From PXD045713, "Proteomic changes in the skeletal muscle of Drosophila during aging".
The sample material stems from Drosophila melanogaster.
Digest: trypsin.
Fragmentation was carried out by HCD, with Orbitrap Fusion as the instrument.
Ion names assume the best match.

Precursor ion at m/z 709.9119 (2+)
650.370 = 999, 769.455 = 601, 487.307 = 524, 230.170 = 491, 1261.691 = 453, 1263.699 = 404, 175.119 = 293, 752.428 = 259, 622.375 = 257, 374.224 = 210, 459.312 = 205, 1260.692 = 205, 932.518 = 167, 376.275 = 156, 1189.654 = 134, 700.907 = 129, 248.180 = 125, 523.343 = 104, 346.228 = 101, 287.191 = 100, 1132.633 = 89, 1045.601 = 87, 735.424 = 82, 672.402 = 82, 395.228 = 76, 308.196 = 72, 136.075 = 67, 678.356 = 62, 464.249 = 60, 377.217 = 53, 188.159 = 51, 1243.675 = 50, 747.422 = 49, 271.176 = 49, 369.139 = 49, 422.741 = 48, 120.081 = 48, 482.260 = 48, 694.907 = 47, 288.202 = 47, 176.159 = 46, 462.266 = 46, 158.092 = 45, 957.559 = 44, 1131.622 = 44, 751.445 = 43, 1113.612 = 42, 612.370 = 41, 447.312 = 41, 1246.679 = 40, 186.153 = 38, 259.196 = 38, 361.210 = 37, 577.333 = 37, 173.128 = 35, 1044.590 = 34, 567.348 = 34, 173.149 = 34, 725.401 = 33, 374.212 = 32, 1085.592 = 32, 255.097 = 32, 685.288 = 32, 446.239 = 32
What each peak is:
y1	175.119
y2	288.202
y4	462.266
y6	672.402
y7	769.455
y8	932.518
y9	1045.601
y10	1132.633
b1	287.191
b2	374.224
b3	487.307
b4	650.370
b5	747.422
b7	957.559
b8	1044.590
b9	1131.622
y1-NH3	158.092
y2-NH3	271.176
y7-H2O	751.445
y7-NH3	752.428
b9-H2O	1113.612
a1	259.196
a2	346.228
a3	459.312
a4	622.375
precursor-H2O++	700.907
int. PPL	308.196
int. PPLS	395.228
int. PPLSS	482.260
imm. Y	136.075
intact tag	230.170
ID: [TMT6plex]-GSLYPPLSSIR (99%)
Formula: C62[13C]4H108N15[15N]O18 | Precursor mass error: -2.8 ppm | Intensity explained: 66% | Backbone bonds with an ion: 9 of 10 | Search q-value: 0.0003 | Protein match: Malic enzyme (Men-b, E1JIZ4) | Residues: 536-546